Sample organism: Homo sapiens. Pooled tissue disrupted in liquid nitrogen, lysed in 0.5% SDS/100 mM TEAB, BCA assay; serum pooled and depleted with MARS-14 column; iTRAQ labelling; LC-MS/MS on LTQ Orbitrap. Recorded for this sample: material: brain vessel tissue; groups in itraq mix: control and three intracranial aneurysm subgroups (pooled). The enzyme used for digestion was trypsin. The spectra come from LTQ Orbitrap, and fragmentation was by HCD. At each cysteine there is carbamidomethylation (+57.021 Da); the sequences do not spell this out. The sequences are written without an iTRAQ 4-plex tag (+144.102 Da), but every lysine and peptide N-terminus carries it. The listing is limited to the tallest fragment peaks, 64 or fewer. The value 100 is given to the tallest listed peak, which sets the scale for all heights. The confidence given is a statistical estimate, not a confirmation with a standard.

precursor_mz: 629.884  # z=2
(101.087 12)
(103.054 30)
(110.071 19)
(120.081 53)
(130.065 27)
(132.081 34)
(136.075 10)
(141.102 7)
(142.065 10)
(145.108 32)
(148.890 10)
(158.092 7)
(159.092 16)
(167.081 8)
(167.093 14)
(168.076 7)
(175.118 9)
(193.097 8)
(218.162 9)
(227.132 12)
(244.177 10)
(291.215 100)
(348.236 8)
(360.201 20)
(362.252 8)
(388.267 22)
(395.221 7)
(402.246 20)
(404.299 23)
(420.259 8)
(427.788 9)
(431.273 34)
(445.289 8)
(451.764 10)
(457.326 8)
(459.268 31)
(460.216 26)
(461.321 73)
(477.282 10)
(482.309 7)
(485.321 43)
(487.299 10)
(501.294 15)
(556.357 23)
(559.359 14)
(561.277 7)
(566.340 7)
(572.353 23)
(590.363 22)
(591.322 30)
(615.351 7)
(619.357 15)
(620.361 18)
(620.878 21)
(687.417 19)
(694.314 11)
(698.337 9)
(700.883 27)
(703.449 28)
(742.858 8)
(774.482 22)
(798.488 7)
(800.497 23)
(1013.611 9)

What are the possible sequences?
TNVIQSLLAR
Confidence: 99%

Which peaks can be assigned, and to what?
whole tag 145.11
y_1-NH3 158.09
y_1 175.12
a_1 218.16
b_2 360.20
a_3 431.27
b_3 459.27
y_5 559.36
b_4 572.35
prec-H2O²⁺ 620.88
y_6 687.42
y_7 800.50
b_8 1013.61

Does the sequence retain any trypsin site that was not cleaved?
There are none.

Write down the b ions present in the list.
b2, b3, b4 and b8.